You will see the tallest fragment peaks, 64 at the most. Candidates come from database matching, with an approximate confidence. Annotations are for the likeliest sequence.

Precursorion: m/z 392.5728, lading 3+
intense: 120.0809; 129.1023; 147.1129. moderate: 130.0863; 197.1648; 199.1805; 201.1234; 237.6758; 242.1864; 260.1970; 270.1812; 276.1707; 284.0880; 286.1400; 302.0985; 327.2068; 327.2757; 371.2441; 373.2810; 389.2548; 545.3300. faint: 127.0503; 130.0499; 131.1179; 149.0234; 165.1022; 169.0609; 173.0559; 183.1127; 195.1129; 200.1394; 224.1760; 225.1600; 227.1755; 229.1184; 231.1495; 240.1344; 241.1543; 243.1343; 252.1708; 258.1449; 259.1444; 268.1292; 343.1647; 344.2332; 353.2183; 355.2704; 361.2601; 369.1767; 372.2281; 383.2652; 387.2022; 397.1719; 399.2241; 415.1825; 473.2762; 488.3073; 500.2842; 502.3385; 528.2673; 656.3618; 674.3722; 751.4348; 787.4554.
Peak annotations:
- 120.0809: imm F
- 129.1023: y1-H2O+
- 130.0863: y1-NH3+
- 147.1129: y1+
- 173.0559: internal GD
- 199.1805: internal II-CO
- 201.1234: internal DL-CO
- 227.1755: internal II
- 229.1184: internal DL
- 242.1864: y2-H2O+
- 243.1343: internal IE
- 259.1444: b2-NH3+
- 260.1970: y2+
- 276.1707: b2+
- 284.0880: internal EGD-H2O
- 286.1400: internal GDL
- 302.0985: internal EGD
- 355.2704: y3-H2O+
- 361.2601: a3+
- 371.2441: b3-H2O+
- 372.2281: b3-NH3+
- 373.2810: y3+
- 389.2548: b3+
- 399.2241: internal GDLL
- 415.1825: internal IEGD
- 488.3073: y4+
- 502.3385: b4+
- 545.3300: y5+
- 656.3618: y6-H2O+
- 674.3722: y6+
- 787.4554: y7+
Matches:
- FKIIEGDLLK | secure, 99%
Chemical formula: C56H94N12O15
Monoisotopic mass: 1174.6962 Da
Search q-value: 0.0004
Source protein: Bet v I/Major latex protein domain-containing protein (BVRB_004810, A0A0J8B4A2)
Residues the ladder does not order: F1-K2

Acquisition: enzyme=trypsin. Mass spectrometer: Orbitrap Fusion. Fragmentation method: HCD.